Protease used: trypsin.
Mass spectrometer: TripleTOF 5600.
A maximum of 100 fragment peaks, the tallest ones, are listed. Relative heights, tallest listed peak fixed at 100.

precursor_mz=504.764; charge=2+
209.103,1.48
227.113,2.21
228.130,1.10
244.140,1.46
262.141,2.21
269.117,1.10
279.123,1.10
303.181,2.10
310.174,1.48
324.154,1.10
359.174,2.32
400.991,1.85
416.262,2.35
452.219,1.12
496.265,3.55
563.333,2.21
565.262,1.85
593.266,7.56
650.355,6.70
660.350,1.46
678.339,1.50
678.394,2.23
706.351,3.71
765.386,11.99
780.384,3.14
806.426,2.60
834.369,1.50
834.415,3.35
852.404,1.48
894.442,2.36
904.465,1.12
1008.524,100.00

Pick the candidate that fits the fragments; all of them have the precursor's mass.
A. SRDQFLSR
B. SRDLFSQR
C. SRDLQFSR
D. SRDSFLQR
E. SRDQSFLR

D. Totals of matched b and y ions: 5 for A, 7 for B, 5 for C, 10 for D and 5 for E.

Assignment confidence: 0.99
Explained peaks: y2 = 303.18, y3 = 416.26, y4 = 563.33, y5 = 650.36, y6 = 765.39, b2 = 244.14, b3 = 359.17, b5 = 593.27, b6 = 706.35, b7 = 834.42, y7-NH3 = 904.47, b2-NH3 = 227.11, precursor = 1008.52